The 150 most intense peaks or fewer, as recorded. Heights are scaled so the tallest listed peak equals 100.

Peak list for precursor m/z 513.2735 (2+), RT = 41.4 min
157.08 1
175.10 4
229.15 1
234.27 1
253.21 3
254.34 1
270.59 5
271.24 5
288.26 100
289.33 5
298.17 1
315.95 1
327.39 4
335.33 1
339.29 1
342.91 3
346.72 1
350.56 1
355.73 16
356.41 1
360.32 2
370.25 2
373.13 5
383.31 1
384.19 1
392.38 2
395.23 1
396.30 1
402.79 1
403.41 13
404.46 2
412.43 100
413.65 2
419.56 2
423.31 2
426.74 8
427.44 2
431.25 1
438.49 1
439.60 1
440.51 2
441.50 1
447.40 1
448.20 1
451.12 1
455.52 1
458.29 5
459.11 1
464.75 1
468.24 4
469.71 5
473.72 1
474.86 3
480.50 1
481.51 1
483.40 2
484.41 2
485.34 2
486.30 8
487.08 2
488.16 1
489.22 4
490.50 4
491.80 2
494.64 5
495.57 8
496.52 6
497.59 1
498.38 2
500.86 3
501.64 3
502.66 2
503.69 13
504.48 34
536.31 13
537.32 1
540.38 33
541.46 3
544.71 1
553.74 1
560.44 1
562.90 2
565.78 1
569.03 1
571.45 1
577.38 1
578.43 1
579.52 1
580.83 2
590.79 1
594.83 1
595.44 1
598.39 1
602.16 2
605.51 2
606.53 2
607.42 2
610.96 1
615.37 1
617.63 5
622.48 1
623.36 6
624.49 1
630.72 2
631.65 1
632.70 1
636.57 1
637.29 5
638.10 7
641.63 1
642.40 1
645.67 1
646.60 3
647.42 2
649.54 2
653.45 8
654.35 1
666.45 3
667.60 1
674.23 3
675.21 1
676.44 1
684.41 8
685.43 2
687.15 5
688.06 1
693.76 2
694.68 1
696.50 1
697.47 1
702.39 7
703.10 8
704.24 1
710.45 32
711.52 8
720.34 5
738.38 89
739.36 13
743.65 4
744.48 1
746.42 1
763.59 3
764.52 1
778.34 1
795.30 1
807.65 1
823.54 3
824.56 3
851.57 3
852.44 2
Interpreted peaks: 288.26 -> y(2)+ | 540.38 -> y(4)+ | 653.45 -> y(5)+ | 710.45 -> y(6)+ | 355.73 -> y(6)++ | 823.54 -> y(7)+ | 412.43 -> y(7)++ | 373.13 -> b(4)+ | 486.30 -> b(5)+ | 623.36 -> b(6)+ | 738.38 -> b(7)+ | 851.57 -> b(8)+ | 468.24 -> b(5)-H2O+ | 720.34 -> b(7)-H2O+ | 458.29 -> a(5)+ | 403.41 -> y(3)+ or y(7)-H2O++ | 504.48 -> p-H2O++ | 541.46 -> y(4)+ isotope | 624.49 -> b(6)+ isotope | 654.35 -> y(5)+ isotope | 711.52 -> y(6)+ isotope | 739.36 -> b(7)+ isotope
Suggested sequence: SDIGLHDLR [99%]
Calculated monoisotopic mass: 1024.5302 Da; Precursor error: +2.2 ppm; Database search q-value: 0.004; Neutral mass: 1024.532 Da; Specificity: one end was not made by the enzyme

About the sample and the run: The sample derives from Magallana gigas. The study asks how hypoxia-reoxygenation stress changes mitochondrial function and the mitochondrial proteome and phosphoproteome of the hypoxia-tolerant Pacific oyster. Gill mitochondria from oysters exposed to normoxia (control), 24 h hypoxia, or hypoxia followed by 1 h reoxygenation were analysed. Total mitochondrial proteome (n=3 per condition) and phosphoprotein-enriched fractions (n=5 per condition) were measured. The sample: material: gill mitochondria. Protein cleavage by trypsin. MS2 fragmentation method: CID. Fragment tolerance: 0.5 m/z.